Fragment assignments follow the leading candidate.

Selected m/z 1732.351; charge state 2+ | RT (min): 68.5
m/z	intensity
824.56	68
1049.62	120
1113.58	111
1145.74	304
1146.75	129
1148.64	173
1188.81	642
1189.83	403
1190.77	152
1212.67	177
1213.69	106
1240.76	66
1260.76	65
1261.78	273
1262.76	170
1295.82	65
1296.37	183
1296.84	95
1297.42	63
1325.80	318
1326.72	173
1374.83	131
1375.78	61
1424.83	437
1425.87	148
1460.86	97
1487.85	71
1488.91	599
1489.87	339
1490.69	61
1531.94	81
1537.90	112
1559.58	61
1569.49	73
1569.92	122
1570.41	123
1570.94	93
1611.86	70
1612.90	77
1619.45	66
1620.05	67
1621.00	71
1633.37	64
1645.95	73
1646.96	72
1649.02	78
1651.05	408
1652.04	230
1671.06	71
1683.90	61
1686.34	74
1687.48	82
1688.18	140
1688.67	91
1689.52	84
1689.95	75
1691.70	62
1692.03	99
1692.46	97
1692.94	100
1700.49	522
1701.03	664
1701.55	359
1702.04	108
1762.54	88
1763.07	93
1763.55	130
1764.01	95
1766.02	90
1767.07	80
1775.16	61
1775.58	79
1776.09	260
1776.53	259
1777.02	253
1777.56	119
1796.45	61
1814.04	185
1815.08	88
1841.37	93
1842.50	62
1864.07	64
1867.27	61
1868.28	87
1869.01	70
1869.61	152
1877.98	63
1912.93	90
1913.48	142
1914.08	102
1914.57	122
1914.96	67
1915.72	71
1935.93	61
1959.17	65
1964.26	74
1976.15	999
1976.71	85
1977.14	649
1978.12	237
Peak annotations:
mz,ion
824.56,y5
1145.74,y8
1260.76,y9
1374.83,y10
1537.90,y11
1651.05,y12
1766.02,y13
1976.15,y15
1113.58,b7
1212.67,b8
1325.80,b9
1488.91,b10
1814.04,b13
1959.17,y15-NH3
1460.86,a10
1671.06,a12
1146.75,y8 iso1
1213.69,b8 iso1
1326.72,b9 iso1
1375.78,y10 iso1
1489.87,b10 iso1
1652.04,y12 iso1
1767.07,y13 iso1
1815.08,b13 iso1
First choice: [TMT6plex]-EPSMM[Oxidation]EYVLYPLDLYNDSAYYALTK[TMT6plex] [weak, 55%]; [TMT6plex]-EPSM[Oxidation]MEYVLYPLDLYNDSAYYALTK[TMT6plex] [weak, 40%]
Too few site-determining ions to place the modification firmly.

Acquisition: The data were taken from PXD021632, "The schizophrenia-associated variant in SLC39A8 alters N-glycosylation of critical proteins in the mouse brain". Proteins were digested with trypsin. The instrument in this experiment was Orbitrap Fusion Lumos; ions were fragmented by CID. Low-resolution MS/MS; allow 0.5 m/z on fragment masses.